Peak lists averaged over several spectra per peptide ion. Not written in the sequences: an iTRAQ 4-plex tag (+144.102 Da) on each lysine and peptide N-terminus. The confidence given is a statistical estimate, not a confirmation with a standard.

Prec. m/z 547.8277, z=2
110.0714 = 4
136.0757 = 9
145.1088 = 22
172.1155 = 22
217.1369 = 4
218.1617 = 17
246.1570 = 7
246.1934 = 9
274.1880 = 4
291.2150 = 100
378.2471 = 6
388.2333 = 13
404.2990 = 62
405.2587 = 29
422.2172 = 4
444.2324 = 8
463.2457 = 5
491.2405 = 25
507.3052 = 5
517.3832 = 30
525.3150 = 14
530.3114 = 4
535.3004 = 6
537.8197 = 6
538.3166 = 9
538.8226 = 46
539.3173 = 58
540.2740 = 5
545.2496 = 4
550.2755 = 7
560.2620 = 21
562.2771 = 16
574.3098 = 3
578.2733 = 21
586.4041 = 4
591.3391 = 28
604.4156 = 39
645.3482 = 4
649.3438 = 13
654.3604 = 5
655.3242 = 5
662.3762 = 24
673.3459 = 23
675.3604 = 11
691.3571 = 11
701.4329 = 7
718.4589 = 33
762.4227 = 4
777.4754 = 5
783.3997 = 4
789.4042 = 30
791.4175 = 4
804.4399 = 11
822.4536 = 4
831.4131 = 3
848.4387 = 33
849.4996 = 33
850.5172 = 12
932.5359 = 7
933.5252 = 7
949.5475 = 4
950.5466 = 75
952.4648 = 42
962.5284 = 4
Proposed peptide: TMNSLLK, probability 99%
Modifications: only the fixed ones | Elemental formula: C42[13C]6H87N11[15N]2O13S | Calculated mass: 1093.6409 Da | Share of listed intensity explained: 55% | Order taken from the database: none
Fragment ions:
110.0714 = 4 none
136.0757 = 9 none
145.1088 = 22 whole tag
172.1155 = 22 none
217.1369 = 4 none
218.1617 = 17 a1+
246.1570 = 7 b1+
246.1934 = 9 none
274.1880 = 4 y1-NH3+
291.2150 = 100 y1+
378.2471 = 6 none
388.2333 = 13 none
404.2990 = 62 y2+
405.2587 = 29 none
422.2172 = 4 none
444.2324 = 8 none
463.2457 = 5 a3+
491.2405 = 25 b3+
507.3052 = 5 none
517.3832 = 30 y3+
525.3150 = 14 none
530.3114 = 4 none
535.3004 = 6 none
537.8197 = 6 none
538.3166 = 9 none
538.8226 = 46 prec-H2O++
539.3173 = 58 prec-NH3++
540.2740 = 5 none
545.2496 = 4 none
550.2755 = 7 a4+
560.2620 = 21 b4-H2O+
562.2771 = 16 none
574.3098 = 3 none
578.2733 = 21 b4+
586.4041 = 4 y4-H2O+
591.3391 = 28 none
604.4156 = 39 y4+
645.3482 = 4 none
649.3438 = 13 none
654.3604 = 5 none
655.3242 = 5 none
662.3762 = 24 none
673.3459 = 23 b5-H2O+
675.3604 = 11 none
691.3571 = 11 b5+
701.4329 = 7 y5-NH3+
718.4589 = 33 y5+
762.4227 = 4 none
777.4754 = 5 none
783.3997 = 4 none
789.4042 = 30 none
791.4175 = 4 none
804.4399 = 11 b6+
822.4536 = 4 none
831.4131 = 3 none
848.4387 = 33 none
849.4996 = 33 y6+
850.5172 = 12 y6+ isotope
932.5359 = 7 none
933.5252 = 7 none
949.5475 = 4 none
950.5466 = 75 none
952.4648 = 42 none
962.5284 = 4 none

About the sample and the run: Organism of origin: Plasmodium falciparum. The method of fragmentation was HCD.